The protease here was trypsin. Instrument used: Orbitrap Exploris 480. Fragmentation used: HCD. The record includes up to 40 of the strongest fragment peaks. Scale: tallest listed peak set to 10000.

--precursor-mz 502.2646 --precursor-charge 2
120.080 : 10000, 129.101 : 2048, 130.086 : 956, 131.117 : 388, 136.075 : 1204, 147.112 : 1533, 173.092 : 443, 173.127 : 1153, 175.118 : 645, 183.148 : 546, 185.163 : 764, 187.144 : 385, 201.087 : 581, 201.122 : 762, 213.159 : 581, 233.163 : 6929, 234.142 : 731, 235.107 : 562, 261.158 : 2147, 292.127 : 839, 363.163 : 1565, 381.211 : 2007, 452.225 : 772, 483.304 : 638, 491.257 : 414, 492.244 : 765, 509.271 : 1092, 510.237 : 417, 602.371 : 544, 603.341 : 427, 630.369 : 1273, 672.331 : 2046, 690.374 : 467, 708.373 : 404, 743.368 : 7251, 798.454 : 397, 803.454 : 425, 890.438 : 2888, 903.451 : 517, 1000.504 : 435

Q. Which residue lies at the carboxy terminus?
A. K (lysine).

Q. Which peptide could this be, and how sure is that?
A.
1) LFAYQFSK - almost certain

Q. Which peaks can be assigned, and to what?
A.
147.112 y1
234.142 y2
381.211 y3
509.271 y4
672.331 y5
743.368 y6
890.438 y7
261.158 b2
129.101 y1-H2O
130.086 y1-NH3
491.257 y4-H2O
492.244 y4-NH3
233.163 a2
235.107 internal AY
292.127 internal YQ
363.163 internal AYQ
120.080 imm. F
136.075 imm. Y

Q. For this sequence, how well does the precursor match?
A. The theoretical value, m/z 502.2660, yields a relative error of -2.8 ppm.